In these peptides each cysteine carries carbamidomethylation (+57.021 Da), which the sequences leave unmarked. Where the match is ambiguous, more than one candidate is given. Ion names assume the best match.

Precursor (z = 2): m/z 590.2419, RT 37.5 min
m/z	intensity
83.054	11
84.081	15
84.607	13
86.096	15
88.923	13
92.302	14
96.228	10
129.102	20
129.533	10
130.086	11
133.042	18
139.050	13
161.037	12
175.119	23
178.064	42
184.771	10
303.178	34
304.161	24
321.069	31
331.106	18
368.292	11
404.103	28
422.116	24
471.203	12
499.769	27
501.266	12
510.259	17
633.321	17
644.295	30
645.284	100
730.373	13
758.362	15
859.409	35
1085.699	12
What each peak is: 175.119 y(1) +R, 304.161 y(2) +Q(deam), 645.284 y(5) +PED, 758.362 y(6) +L, 859.409 y(7) +T, 321.069 b(2) +CC, 422.116 b(3) +T, 404.103 b(3)-H2O, 133.042 a(1), 86.096 imm. L/I
Shortlist:
- CCTLPEDQ(deam)R [0.95]
PTMs: deamidation on Q8; Monoisotopic mass: 1178.4696 Da; Share of listed intensity explained: 44%; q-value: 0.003; Taxon: Mus musculus

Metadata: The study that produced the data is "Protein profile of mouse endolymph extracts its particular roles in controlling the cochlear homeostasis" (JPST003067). The sample comes from Mus musculus. Sample conditions: strain: C57BL/6J. Cleaved with trypsin. Measurements were performed with Q Exactive as the instrument.